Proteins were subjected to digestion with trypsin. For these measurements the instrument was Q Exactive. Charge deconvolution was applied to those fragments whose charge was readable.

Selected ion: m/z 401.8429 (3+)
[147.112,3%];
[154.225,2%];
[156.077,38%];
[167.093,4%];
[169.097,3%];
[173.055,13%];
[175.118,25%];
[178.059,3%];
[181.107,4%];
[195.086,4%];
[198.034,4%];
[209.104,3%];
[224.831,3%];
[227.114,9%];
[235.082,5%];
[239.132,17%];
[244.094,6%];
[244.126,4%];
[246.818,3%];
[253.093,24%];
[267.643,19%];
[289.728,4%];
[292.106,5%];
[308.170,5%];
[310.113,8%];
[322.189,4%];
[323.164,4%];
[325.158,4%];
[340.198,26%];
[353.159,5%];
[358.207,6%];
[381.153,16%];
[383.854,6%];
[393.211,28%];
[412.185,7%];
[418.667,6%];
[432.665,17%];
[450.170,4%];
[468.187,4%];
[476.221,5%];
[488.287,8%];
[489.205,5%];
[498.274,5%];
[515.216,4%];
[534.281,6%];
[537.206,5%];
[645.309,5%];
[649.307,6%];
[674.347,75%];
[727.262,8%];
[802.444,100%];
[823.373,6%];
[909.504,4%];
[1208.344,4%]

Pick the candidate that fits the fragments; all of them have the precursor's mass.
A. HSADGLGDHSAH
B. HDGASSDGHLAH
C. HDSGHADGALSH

Answer: B

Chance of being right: 99%
Peak annotations:
156.08: y1
167.09: int(GH-CO)
173.06: int(DG)
195.09: int(GH)
209.10: y2-H2O
227.11: y2
235.08: b2-H2O
239.13: y4 2+
244.09: int(DGA)
253.09: b2
267.64: y5 2+
292.11: b3-H2O
308.17: int(GHL)
310.11: b3
322.19: y3-H2O
325.16: y6 2+
340.20: y3
353.16: a4
381.15: b4
412.19: y8 2+
432.67: b9 2+
450.17: b5-H2O
468.19: b5
476.22: y10 2+
489.21: b10 2+
534.28: y5
537.21: b6-H2O
649.31: y6
727.26: b8
823.37: y8